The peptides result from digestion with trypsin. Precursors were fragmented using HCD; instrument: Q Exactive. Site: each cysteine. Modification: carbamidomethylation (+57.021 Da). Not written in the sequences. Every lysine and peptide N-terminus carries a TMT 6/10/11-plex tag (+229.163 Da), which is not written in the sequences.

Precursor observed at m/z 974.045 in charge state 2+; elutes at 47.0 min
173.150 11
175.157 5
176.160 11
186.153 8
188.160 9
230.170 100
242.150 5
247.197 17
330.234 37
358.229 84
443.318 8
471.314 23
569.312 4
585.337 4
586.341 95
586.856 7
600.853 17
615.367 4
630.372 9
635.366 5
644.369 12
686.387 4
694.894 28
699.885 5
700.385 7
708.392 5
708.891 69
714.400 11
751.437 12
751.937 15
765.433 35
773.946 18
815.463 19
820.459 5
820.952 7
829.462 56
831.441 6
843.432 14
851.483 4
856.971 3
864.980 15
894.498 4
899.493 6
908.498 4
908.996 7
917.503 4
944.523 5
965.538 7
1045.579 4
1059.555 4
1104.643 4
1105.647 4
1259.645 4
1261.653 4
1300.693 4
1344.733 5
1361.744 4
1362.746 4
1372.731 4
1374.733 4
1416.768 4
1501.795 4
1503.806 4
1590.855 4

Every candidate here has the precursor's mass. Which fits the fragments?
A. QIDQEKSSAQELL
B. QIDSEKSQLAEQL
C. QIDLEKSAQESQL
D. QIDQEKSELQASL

D, that is, QIDQEKSELQASL. b and y ions matched to peaks: 10 for A, 5 for B, 5 for C and 14 for D.

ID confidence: 99%
Assignments: whole tag (230.170), int. LQ (242.150), a1 (330.234), b1 (358.229), a2 (443.318), b2 (471.314), b3-17 (569.312), b3 (586.341), b6^2 (600.853), int. QEK (615.367), b7-18^2 (635.366), b7^2 (644.369), b8-18^2 (699.885), b8-18^2 iso1 (700.385), b8^2 (708.891), b4 (714.400), b9^2 (765.433), b10-18^2 (820.459), b10-17^2 (820.952), b10^2 (829.462), b11^2 (864.980), b12-18^2 (899.493), b12^2 (908.498), b12^2 iso1 (908.996), precursor-17^2 (965.538), y8 (1104.643), y8 iso1 (1105.647), y10-17 (1344.733), y10 (1361.744), y10 iso1 (1362.746), b8 (1416.768)